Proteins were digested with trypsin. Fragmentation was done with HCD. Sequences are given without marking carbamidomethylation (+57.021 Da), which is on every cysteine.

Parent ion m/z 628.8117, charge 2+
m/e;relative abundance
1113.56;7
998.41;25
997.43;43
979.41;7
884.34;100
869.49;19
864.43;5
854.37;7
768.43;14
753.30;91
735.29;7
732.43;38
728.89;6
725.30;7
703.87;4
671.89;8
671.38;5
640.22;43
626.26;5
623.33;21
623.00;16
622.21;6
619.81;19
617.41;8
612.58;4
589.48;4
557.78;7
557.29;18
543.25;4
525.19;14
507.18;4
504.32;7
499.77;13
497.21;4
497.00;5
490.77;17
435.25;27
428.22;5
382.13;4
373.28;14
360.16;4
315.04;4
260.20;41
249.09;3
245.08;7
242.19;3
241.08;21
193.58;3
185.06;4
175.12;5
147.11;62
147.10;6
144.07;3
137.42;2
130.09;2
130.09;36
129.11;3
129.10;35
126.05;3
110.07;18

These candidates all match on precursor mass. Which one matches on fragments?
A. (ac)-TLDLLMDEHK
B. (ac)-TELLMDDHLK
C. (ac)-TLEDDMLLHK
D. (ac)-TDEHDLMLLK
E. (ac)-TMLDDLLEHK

D = (ac)-TDEHDLMLLK.

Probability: 0.99
Ion assignments:
110.07 → imm. H
129.10 → y1-H2O
130.09 → y1-NH3
144.07 → b1
147.11 → y1
241.08 → b2-H2O
242.19 → y2-H2O
245.08 → int. DE
260.20 → y2
360.16 → int. DLM
373.28 → y3
382.13 → int. DEH
435.25 → y7++
490.77 → y8-H2O++
499.77 → y8++
504.32 → y4
507.18 → b4-H2O
525.19 → b4
557.29 → y9++
617.41 → y5
619.81 → p-H2O++
622.21 → b5-H2O
640.22 → b5
732.43 → y6
735.29 → b6-H2O
753.30 → b6
869.49 → y7
884.34 → b7
979.41 → b8-H2O
997.43 → b8
1113.56 → y9